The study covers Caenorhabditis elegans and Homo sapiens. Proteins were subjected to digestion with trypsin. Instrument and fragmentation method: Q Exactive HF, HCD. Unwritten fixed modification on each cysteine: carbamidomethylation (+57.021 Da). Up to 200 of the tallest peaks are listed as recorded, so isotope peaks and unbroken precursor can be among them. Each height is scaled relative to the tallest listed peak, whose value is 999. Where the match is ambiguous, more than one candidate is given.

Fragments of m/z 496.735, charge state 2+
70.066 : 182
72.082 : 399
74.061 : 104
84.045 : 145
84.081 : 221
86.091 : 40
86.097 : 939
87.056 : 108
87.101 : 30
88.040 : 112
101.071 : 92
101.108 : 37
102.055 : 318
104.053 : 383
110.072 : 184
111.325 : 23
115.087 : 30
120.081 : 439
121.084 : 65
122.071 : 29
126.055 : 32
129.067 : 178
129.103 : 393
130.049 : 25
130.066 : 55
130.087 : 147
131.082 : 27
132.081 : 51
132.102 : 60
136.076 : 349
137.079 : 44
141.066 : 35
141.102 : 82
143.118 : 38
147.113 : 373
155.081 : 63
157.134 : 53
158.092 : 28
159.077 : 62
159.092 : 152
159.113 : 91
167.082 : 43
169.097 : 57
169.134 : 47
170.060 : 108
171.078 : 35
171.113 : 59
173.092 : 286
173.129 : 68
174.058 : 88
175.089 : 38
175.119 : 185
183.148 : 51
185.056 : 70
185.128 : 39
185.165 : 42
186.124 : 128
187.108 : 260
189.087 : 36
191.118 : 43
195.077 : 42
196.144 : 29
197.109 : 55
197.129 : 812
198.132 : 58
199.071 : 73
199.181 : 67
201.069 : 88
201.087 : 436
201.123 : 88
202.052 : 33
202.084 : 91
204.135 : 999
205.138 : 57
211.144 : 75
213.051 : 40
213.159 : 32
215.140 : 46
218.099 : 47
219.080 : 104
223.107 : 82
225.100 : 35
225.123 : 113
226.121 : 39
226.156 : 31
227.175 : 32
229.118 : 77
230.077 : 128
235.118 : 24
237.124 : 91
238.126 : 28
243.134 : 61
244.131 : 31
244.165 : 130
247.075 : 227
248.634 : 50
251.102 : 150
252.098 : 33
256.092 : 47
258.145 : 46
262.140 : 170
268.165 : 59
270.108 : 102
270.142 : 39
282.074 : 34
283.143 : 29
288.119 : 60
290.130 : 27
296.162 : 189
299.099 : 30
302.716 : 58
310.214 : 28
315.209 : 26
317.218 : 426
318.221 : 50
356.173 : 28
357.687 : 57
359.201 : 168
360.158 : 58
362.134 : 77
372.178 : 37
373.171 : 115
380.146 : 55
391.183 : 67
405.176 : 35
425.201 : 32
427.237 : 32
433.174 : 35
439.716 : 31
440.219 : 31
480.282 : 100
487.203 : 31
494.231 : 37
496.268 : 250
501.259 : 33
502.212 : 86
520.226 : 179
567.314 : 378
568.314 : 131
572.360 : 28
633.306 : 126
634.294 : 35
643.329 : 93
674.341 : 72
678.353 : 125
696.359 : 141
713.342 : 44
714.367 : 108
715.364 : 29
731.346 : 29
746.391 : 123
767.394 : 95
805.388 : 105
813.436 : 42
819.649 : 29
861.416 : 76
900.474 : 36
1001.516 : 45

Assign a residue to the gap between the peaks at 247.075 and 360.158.
The gap equals 113.083 and corresponds to leucine or isoleucine (L/I), which has a residue mass of 113.084.

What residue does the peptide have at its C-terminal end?
Lysine, symbol K.

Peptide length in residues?
Peptide length = 8 residues.

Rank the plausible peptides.
1. MDLIEEDK (99%)

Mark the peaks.
immonium E-H2O = 84.045 | immonium K-NH3 = 84.081 | immonium L/I = 86.097 | immonium L/I 13C = 87.101 | immonium D = 88.040 | immonium K = 101.108 | immonium E = 102.055 | immonium M = 104.053 | y_1-H2O = 129.103 | y_1-NH3 = 130.087 | y_1 = 147.113 | a_2 = 219.080 | y_2-H2O = 244.131 | b_2 = 247.075 | y_4-NH3++ = 252.098 | y_2 = 262.140 | b_3 = 360.158 | internal IEE = 372.178 | y_3-H2O = 373.171 | y_3 = 391.183 | internal IEED = 487.203 | y_4-H2O = 502.212 | y_4 = 520.226 | y_5 = 633.306 | y_6 = 746.391 | y_7 = 861.416